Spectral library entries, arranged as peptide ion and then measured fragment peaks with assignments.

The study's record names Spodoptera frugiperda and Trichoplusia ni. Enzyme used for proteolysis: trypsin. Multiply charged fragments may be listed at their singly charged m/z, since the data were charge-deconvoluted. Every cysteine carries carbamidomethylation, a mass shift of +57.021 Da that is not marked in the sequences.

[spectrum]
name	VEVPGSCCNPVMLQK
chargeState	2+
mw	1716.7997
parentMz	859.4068
m/z Abundance annotation
110.072 5
129.102 18 y1-H2O
130.086 12 y1-NH3
136.076 6
145.097 14
147.113 23 y1
155.082 13 internal PG
157.134 23
169.134 7 internal VP-CO
173.092 11
175.119 9
185.129 24
197.129 8 internal VP
199.071 8
201.087 8
201.124 37 a2
213.087 7
217.082 7
218.151 5
226.119 6
229.118 100 b2
240.134 6
241.082 15
242.114 7 internal PGS
242.150 7 internal LQ
243.134 6
257.161 12 y2-H2O
258.145 22 y2-NH3
259.093 11
275.171 16 y2
300.119 6
314.171 6
328.114 7
345.191 6
370.124 6
371.159 5
373.189 7 internal MLQ
388.256 18 y3
519.297 17 y4
608.289 11
659.191 6
676.217 18 internal PGSCCN
715.418 24 y6
721.366 6
773.275 9
811.412 5
829.461 6 y7
872.339 27
952.558 76
976.491 11
989.491 7 y8
993.513 10
1003.379 21
1016.557 47
1023.598 13
1087.601 8
1116.464 10
1124.644 18
1188.645 9
1293.573 11 y11
1340.721 7
1372.614 8 y12-H2O
1390.629 75 y12
1717.874 7
Confidence: near certain

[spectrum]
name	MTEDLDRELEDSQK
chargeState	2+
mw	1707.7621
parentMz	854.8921
m/z Abundance annotation
110.071 4
120.081 4
129.102 26 y1-H2O
130.086 16 y1-NH3
136.076 4
147.113 25 y1
158.092 4
159.091 4
160.079 12
173.092 6
175.119 21
201.087 4
205.101 10 a2
215.085 6 b2-H2O
216.099 5
226.118 7
233.095 8 b2
240.134 7
242.114 6
257.162 6 y2-H2O
258.144 13 y2-NH3
266.113 4
275.171 4 y2
284.124 10
298.140 5
302.135 4
309.156 7
327.167 6
355.163 5
362.203 19 y3
424.184 10
442.193 7
452.215 8
456.291 4
477.229 8 y4
523.252 5
643.304 4
668.372 9
694.316 4
871.411 6
924.402 6
977.505 6
986.449 4
990.419 5 b8
1004.502 5 y8
1075.516 4
1103.504 10 b9
1115.486 6
1131.498 5
1149.517 100
1189.588 7
1232.550 11 b10
1232.602 5 y10
1248.577 6
1335.621 9
1347.575 36 b11
1415.676 7
1434.607 9 b12
1481.720 5
1534.666 7 a13
1562.653 9 b13
1644.879 99
1691.739 9
1709.784 30
Confidence: near certain

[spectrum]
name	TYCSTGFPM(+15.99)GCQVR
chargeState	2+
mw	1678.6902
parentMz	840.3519
m/z Abundance annotation
111.056 2
116.017 3
120.081 8 imm(F)
133.043 59 imm(C(cam))
136.076 14 imm(Y)
157.061 4
171.076 2
175.119 14 y1
181.097 6
192.102 3
193.097 2
202.065 2
220.075 4 internal CS-CO
228.098 2
230.059 4 internal CS-H2O
237.123 70 a2
245.096 2 internal PM(+15.99)
248.070 7 internal CS
265.118 24 b2
274.187 4 y2
282.144 3
288.134 3 internal TGF-H2O
290.150 4
306.145 3 internal TGF
313.096 5
320.123 2
324.101 5 internal YC
331.107 9 internal CST-H2O
334.140 6
339.170 3
349.116 5 internal CST
365.181 2
388.126 4
397.152 3 a3
402.246 4 y3
403.162 3
406.135 5
418.265 3
421.172 2
425.148 8 b3
525.205 7
562.277 2 y4
619.298 13 y5
625.275 2
652.239 2 b6-H2O
676.323 2
702.331 4 y6-CH4SO
766.331 4 y6
771.359 7
782.364 7
799.387 100 y7-CH4SO
846.360 3 y7-NH3
863.385 71 y7
946.456 14 y8-CH4SO
1003.477 37 y9-CH4SO
1010.454 7 y8
1067.474 15 y9
1104.524 20 y10-CH4SO
1155.537 3
1168.522 7 y10
1191.557 30 y11-CH4SO
1255.557 8 y11
1351.588 17 y12-CH4SO
1415.580 4 y12
Confidence: near certain

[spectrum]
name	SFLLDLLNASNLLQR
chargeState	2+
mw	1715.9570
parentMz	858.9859
m/z Abundance annotation
120.081 35 imm(F)
129.102 12
130.086 5
133.085 5
136.075 20
147.112 10
173.128 5
175.119 38 y1
183.055 24
183.149 7
199.180 18 internal LL-CO
201.123 11 internal LD-CO
207.112 51 a2
226.119 5
227.102 17
227.175 16 internal LL
228.133 8 internal LN
229.119 13 internal LD
233.165 7 internal FL-CO
235.107 86 b2
239.105 4
261.159 8 internal FL
262.117 8
286.148 6 y2-NH3
298.082 7
299.134 5
303.174 26 y2
314.164 6
330.181 11 b3-H2O
333.154 12
340.184 6
342.201 55 internal LLD
348.192 57 b3
411.223 4
416.259 18 y3
417.211 5
443.265 5 b4-H2O
445.208 11
461.276 5 b4
489.270 5 internal FLLD
501.165 6
529.345 7 y4
558.293 12 b5-H2O
571.321 12
576.302 11 b5
643.385 10 y5
644.371 8
671.375 5 b6-H2O
689.385 6 b6
730.419 35 y6
801.457 35 y7
898.478 10 y8-NH3
915.499 100 y8
1011.549 6 y9-NH3
1016.510 4
1028.582 75 y9
1141.664 45 y10
1179.575 13
1239.669 5 y11-NH3
1256.695 65 y11
1270.717 6
1278.637 7
1369.776 28 y12
1371.769 5
Confidence: near certain

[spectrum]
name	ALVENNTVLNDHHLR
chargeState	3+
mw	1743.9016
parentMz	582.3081
m/z Abundance annotation
110.072 11 imm(H)
129.102 8
130.086 6
147.113 12
157.134 100 a2
173.129 4 internal TV-CO
175.119 22 y1
183.114 4 internal TV-H2O
183.149 26
185.129 61 b2
185.164 11 internal LV-CO
201.123 20 internal TV
211.144 11
213.160 4 internal LV
216.098 8 internal NT
226.082 7 internal EN-H2O
229.093 11 internal NN
229.118 15 internal VE
239.175 4
244.093 7 internal EN
254.161 6
284.197 5 b3
288.203 16 y2
295.104 4
307.143 6
312.130 8 internal NNT-H2O
330.140 5 internal NNT
343.162 4 internal VEN
343.233 6
378.181 8
423.162 8
424.146 4
425.262 18 y3
430.266 8
441.170 11
481.289 10
540.243 4
545.294 7 y4-NH3
554.306 5
562.321 42 y4
575.243 5
607.249 4
610.330 28
672.301 6
677.347 10 y5
754.318 10
774.369 6 y6-NH3
791.390 36 y6
855.364 8
886.465 5 y7-H2O
887.453 6 y7-NH3
904.475 66 y7
914.452 5
952.418 58
1003.544 31 y8
1049.472 41
1086.581 6 y9-H2O
1104.592 19 y9
1218.635 5 y10
1315.655 8 y11-NH3
1332.678 7 y11
1426.683 6
1443.700 10 y12-H2O
1461.716 7 y12
Confidence: near certain